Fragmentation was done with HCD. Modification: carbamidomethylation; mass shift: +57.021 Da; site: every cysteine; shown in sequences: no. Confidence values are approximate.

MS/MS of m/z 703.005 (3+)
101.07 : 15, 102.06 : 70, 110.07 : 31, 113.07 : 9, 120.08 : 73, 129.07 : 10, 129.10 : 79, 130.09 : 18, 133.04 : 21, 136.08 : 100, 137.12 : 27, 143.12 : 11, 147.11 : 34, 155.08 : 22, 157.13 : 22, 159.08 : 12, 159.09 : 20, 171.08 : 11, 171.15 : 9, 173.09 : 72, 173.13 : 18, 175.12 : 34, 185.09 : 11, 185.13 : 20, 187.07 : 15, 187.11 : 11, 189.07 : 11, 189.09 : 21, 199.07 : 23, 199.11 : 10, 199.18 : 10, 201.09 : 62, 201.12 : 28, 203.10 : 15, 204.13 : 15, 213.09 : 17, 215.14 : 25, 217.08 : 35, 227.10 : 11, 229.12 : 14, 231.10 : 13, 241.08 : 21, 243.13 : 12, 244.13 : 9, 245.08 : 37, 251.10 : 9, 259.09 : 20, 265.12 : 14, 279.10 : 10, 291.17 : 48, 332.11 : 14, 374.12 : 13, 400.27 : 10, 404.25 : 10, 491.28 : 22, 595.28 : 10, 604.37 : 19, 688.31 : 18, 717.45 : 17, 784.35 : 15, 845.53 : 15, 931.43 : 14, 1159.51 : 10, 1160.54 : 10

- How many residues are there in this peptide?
  A total of 19 residues.

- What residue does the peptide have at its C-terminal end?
  That is lysine (K).

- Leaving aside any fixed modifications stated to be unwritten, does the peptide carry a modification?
  Modifications to report: none.

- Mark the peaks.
  147.11: y1 +K, 204.13: y2 +G, 291.17: y3 +S, 404.25: y4 +I, 491.28: y5 +S, 604.37: y6 +L, 717.45: y7 +L, 201.09: b2 +AE, 129.10: y1-H2O, 130.09: y1-NH3, 187.11: y2-NH3, 173.09: a2, 332.11: internal SED, 374.12: internal EDE, 102.06: imm E

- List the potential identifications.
  AESEDEEEEDVKLLSISGK
How sure: high

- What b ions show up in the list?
  b2.

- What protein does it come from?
  Nucleophosmin (NPM1, P06748), residues 123 to 141.

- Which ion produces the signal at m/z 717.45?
  You are looking at y7 at m/z 717.45, which corresponds to the last 7 residues (LLSISGK), charge 1+.

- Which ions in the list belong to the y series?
  y1, y2, y3, y4, y5, y6 and y7.